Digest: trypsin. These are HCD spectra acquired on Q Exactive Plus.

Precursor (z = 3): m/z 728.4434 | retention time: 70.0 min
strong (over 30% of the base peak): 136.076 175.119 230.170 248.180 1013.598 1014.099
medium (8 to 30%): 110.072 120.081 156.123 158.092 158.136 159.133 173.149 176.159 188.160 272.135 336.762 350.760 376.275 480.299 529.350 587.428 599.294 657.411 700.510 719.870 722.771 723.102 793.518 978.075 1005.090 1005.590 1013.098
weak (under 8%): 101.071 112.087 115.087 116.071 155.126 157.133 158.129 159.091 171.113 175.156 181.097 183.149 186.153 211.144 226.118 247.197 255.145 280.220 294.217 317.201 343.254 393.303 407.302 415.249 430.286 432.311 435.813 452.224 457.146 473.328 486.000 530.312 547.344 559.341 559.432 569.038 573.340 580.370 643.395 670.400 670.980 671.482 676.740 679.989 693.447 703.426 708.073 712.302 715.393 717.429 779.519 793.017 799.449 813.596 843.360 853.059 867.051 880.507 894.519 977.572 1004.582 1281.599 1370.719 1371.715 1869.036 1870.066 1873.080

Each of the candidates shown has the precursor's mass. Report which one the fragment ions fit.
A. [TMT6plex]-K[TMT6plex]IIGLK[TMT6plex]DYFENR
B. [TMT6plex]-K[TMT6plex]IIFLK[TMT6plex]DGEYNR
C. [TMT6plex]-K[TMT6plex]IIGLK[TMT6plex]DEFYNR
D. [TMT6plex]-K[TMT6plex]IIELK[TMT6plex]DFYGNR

[TMT6plex]-K[TMT6plex]IIGLK[TMT6plex]DEFYNR, listed as C. Matched b and y ions stand at 12 for A, 10 for B, 14 for C and 9 for D.

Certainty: near certain
What each peak is: imm R-17 (112.087); imm F (120.081); imm Y (136.076); y_1-17 (158.092); y_1 (175.119); cleaved tag (230.170); y_2-17 (272.135); b_1(2+) (294.217); b_2(2+) (350.760); b_3(2+) (407.302); b_4(2+) (435.813); y_3 (452.224); a_1 (559.432); b_1 (587.428); y_4 (599.294); internal-GLK[TMT6plex]D (643.395); b_6(2+) (670.980); b_6(2+) iso1 (671.482); b_2 (700.510); p-17(3+) (722.771); p-17(3+) iso1 (723.102); b_8(2+) (793.017); b_8(2+) iso1 (793.518); b_3 (813.596); y_6 (843.360); y_9 (1370.719); y_9 iso1 (1371.715)